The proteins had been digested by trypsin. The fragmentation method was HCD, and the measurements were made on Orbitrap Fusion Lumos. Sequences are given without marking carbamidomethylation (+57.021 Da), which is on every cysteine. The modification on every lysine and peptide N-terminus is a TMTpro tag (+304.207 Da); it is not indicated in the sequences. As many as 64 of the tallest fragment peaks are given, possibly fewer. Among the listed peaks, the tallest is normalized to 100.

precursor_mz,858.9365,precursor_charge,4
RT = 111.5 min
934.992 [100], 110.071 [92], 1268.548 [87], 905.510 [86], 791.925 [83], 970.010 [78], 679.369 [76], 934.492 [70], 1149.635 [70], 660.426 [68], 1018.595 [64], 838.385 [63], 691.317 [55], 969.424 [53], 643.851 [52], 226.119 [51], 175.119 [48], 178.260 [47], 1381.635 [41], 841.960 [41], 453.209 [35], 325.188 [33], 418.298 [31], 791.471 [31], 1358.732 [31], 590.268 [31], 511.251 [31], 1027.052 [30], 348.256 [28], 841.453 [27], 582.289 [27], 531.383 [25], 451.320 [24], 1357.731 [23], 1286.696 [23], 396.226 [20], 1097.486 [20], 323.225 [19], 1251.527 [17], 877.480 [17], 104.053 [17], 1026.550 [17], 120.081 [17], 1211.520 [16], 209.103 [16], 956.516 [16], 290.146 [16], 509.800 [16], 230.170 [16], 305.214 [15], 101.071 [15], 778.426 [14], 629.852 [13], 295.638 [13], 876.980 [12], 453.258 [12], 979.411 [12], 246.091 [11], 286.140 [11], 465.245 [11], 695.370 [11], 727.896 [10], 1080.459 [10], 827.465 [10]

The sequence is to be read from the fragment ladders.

Given a precursor m/z of 858.9365 and a charge of 4+, the neutral mass equals 3431.717 Da.

y series read C-terminus first; origin at water plus a proton (19.018):
y1 175.119: +156.101 = R
y2 290.146: +115.027 = D
y3 453.209: +163.063 = Y
y4 590.268: +137.059 = H
y5 691.317: +101.049 = T
y6 838.385: +147.068 = F
y7 969.424: +131.039 = M
y8 1097.486: +128.062 = Q
y9 1211.520: +114.034 = N
y10 1268.548: +57.028 = G
y11 1381.635: +113.087 = L/I
Between the last y ion and the whole peptide (MH+): 2051.09 = an open gap

The b series is read from the N-terminus and starts from a proton (1.007):
b1 418.298: +417.291 = L/I with the terminal +304.21
b2 531.383: +113.085 = L/I
b3 660.426: +129.043 = E
b4 791.471: +131.045 = M
b5 905.510: +114.039 = N
b6 1018.595: +113.085 = L/I
b7 1149.635: +131.040 = M
b8 1286.696: +137.061 = H
b9 1357.731: +71.035 = A

Given the precursor mass, the b ion at 1357.731 and the y ion at 1381.635 break bonds that are 694.37 apart: an open gap

Reading, N- to C-terminus: LLEMNLMHA<gap 694.37>LGNQMFTHYDR (unresolved stretches are given as masses). L stands for leucine or isoleucine, which have the same mass.

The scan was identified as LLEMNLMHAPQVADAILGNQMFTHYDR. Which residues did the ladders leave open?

694.37 = PQVADAI (calculated 694.365)
The whole peptide comes to 3431.711 Da, against 3431.717 measured.

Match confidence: 99%
Peak annotations: [(101.071, "Imm-Q"), (104.053, "Imm-M"), (110.071, "Imm-H"), (120.081, "Imm-F"), (175.119, "y1"), (209.103, "int HA"), (226.119, "int PQ"), (246.091, "int MN"), (286.140, "int VAD"), (290.146, "y2"), (295.638, "y4++"), (305.214, "cleaved tag"), (325.188, "int PQV"), (396.226, "int APQV"), (418.298, "b1"), (453.209, "y3"), (511.251, "int PQVAD"), (531.383, "b2"), (582.289, "int PQVADA"), (590.268, "y4"), (643.851, "b8++"), (660.426, "b3"), (679.369, "b9++"), (691.317, "y5"), (727.896, "b10++"), (791.471, "b4"), (791.925, "b11++"), (838.385, "y6"), (841.453, "b12++"), (841.960, "b12++ isotope"), (876.980, "b13++"), (877.480, "b13++ isotope"), (905.510, "b5"), (934.492, "b14++"), (934.992, "b14++ isotope"), (969.424, "y7"), (970.010, "b15++"), (1018.595, "b6"), (1026.550, "b16++"), (1027.052, "b16++ isotope"), (1080.459, "y8-NH3"), (1097.486, "y8"), (1149.635, "b7"), (1211.520, "y9"), (1251.527, "y10-NH3"), (1268.548, "y10"), (1286.696, "b8"), (1357.731, "b9"), (1358.732, "b9 isotope"), (1381.635, "y11")]